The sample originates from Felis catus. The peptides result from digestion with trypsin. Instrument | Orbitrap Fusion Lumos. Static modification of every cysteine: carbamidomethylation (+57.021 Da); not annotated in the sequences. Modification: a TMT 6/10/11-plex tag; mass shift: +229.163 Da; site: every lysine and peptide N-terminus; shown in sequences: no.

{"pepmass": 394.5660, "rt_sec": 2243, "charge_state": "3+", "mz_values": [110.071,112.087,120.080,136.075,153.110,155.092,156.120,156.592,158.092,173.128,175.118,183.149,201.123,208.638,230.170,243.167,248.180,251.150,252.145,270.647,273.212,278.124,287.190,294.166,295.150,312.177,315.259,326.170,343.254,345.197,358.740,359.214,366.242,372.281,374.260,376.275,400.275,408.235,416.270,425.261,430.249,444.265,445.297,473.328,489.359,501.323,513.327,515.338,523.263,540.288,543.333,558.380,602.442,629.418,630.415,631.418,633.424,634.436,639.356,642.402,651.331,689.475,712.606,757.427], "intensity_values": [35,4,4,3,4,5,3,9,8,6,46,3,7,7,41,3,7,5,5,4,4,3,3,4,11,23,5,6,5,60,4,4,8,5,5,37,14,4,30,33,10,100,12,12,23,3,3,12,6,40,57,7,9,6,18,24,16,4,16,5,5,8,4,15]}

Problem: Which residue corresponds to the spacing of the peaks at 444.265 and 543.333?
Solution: The interval measures 99.068 and matches valine (V), residue mass 99.068.

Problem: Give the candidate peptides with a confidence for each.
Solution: DVVVDIHR
Certainty: almost certain, 99%

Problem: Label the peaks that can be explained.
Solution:
- y1, 175.118
- y2, 312.177
- y2++, 156.592
- y3, 425.261
- y4, 540.288
- y4++, 270.647
- y5, 639.356
- b1, 345.197
- b2, 444.265
- b3, 543.333
- b4, 642.402
- b5, 757.427
- y1-NH3, 158.092
- y2-H2O, 294.166
- y2-NH3, 295.150
- y3-NH3, 408.235
- y4-NH3, 523.263
- a2, 416.270
- a3, 515.338
- IH internal, 251.150
- imm(H), 110.071
- imm(R-NH3), 112.087
- cleaved tag, 230.170

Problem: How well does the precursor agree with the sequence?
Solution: The theoretical m/z is 394.5662, which gives an error of -0.5 ppm.

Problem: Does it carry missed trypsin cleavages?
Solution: There are none.

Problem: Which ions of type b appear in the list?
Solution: b1, b2, b3, b4 and b5.